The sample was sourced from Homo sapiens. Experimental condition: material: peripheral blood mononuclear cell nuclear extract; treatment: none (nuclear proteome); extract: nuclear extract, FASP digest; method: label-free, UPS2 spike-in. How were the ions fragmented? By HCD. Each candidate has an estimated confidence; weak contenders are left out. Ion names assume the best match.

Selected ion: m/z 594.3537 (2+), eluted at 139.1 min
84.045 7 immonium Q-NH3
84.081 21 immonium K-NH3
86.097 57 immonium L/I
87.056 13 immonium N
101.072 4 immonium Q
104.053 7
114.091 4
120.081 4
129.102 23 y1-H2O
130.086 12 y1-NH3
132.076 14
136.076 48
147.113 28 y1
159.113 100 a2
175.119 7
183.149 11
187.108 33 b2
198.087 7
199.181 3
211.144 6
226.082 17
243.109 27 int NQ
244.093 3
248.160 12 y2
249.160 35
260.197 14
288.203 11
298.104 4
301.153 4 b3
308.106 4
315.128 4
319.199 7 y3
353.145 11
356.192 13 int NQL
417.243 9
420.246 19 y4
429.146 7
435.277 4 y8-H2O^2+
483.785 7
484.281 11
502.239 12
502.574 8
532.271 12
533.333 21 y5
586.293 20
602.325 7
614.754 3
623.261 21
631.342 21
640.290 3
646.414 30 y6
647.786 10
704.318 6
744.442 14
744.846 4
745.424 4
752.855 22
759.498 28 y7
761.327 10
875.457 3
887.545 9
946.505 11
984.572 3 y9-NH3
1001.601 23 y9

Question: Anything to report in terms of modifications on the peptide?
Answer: None.

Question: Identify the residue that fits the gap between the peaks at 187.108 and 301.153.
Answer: The match is asparagine (N): gap 114.045, residue mass 114.043.

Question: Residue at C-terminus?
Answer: Lysine (K)

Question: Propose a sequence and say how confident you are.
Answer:
- SVNQLLLTATK, probability 0.99

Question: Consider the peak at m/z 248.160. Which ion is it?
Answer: m/z 248.160 represents y2, namely the last 2 residues (TK), charge 1+.

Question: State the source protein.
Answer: Structural maintenance of chromosomes flexible hinge domain-containing protein 1 (SMCHD1, A6NHR9), residues 102 to 112.

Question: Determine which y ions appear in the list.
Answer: y1, y2, y3, y4, y5, y6, y7 and y9.